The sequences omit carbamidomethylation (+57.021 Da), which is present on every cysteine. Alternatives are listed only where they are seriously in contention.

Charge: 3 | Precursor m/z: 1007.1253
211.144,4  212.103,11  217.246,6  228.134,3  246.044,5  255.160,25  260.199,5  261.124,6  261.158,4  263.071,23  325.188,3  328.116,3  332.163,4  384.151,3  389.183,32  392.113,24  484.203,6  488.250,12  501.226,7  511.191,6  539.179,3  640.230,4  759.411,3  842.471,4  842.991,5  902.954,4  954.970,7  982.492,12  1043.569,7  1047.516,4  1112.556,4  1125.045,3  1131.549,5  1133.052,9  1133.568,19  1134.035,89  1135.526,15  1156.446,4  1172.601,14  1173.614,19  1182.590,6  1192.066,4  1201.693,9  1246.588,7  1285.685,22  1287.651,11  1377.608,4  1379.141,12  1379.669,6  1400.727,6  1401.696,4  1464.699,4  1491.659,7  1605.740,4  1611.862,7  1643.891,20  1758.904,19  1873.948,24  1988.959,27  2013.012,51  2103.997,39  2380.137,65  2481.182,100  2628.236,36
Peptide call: DM[+15.9949]EFTIYDDDDVATFLQGLEERPQR (prob. 90%)
Modifications: oxidation on M2 | Chemical formula: C130H195N33O48S | Calculated monoisotopic mass: 3018.3553 Da | Precursor error: -0.4 ppm | Cleavages seen: 10 of 24 | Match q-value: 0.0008 | Residues whose order the peaks leave open: D1-M2, V12-R25
Fragment matches:
ion	m/z
int. FL	261.158
b_2	263.071
b_3-CH4SO	328.116
b_3	392.113
b_4	539.179
b_5	640.230
y_19-H2O++	1125.045
y_19++	1134.035
y_23++	1379.141
y_14	1643.891
y_15	1758.904
y_16	1873.948
y_17	1988.959
y_18	2103.997
y_20	2380.137
y_21	2481.182
y_22	2628.236

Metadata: Species of origin: Danio rerio. Homogenized mandible tissue protein (200 µg) digested by FASP with LysC and trypsin, C18 desalted; nanoUPLC 180 min reversed-phase gradient on Q Exactive HF, positive ESI, Top15 data-dependent HCD. Recorded for this sample: material: regenerating mandible tissue. Enzyme: trypsin. Data acquired on Q Exactive HF. Peaks come from MaxQuant's processed lists, in which most multiply charged fragments are given as 1+.